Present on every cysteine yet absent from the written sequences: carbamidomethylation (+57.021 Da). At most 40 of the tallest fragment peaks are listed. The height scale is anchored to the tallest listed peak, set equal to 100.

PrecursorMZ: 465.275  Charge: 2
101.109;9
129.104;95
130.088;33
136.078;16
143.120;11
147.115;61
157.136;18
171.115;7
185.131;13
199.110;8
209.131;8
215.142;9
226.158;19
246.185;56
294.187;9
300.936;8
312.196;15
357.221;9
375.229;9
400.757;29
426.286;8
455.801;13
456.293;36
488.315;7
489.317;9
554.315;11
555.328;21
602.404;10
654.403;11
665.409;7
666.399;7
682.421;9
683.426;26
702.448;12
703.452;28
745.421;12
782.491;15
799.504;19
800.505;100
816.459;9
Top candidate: LAEIVEQK (probable, 90%)
Molecular formula: C41H72N10O14
Matched intensity: 19%
Bonds covered: 3 of 7
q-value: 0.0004
Protein: DNA translocase FtsK (RAK27_14605, A0AAW9JSU8)
Location: 456-463
Protein's organism: Carnobacterium maltaromaticum
Residues whose order the peaks leave open: E3-Q7
Fragment ions:
  147.12 y1
  745.42 y6
  816.46 y7
  185.13 b2
  130.09 y1-NH3
  157.14 a2
  101.11 K immonium

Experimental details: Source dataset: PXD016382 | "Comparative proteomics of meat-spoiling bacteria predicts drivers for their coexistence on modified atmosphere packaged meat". Sample details: material: bacterial cells; medium: meat simulation medium; time: exponential growth phase. Proteins were cut into peptides with trypsin. MS2 spectra: HCD, acquired on Q Exactive HF-X.